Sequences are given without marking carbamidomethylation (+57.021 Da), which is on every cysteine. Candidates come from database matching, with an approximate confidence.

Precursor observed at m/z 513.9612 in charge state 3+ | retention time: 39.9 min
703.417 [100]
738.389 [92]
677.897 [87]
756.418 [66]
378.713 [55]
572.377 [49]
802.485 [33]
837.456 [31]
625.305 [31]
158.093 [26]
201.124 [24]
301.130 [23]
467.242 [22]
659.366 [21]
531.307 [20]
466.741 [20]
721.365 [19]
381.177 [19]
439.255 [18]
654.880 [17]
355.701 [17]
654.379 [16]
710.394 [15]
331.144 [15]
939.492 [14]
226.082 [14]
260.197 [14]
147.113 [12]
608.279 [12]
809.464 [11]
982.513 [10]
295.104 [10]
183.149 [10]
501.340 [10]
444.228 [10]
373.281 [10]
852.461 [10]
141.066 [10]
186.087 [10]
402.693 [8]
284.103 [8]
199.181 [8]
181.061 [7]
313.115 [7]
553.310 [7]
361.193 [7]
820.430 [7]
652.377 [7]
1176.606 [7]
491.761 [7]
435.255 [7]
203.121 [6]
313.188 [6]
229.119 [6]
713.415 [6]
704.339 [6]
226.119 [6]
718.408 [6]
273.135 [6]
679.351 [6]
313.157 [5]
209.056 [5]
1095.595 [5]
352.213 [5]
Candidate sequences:
1) NAPRDALVMAQILK - 99%
Molecular formula: C67H118N20O19S
Calculated mass: 1538.8603 Da
Precursor error: +1.0 ppm
Backbone bonds with an ion: 10 of 13
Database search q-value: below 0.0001
Precursor neutral mass: 1538.862 Da
Ion assignments: [(147.11, "y1"), (158.09, "a2"), (186.09, "b2"), (260.20, "y2"), (313.16, "b6²⁺"), (313.19, "internal AQI"), (331.14, "internal MAQ"), (352.21, "y6²⁺"), (373.28, "y3"), (444.23, "internal MAQI"), (501.34, "y4"), (553.31, "internal PRDAL"), (572.38, "y5"), (608.28, "b6-NH3"), (625.31, "b6"), (652.38, "internal PRDALV"), (677.90, "y12²⁺"), (703.42, "y6"), (710.39, "a7"), (713.42, "y13²⁺"), (721.37, "b7-NH3"), (738.39, "b7"), (802.49, "y7"), (809.46, "a8"), (820.43, "b8-NH3"), (837.46, "b8")]

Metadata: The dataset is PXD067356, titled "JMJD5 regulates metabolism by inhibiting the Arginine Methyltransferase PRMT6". Species in the dataset: Homo sapiens and Mus musculus. Experimental condition: genotype: JMJD5 catalytically dead mutant. For digestion, trypsin was used. Instrument: Orbitrap Fusion Lumos; fragmentation: HCD.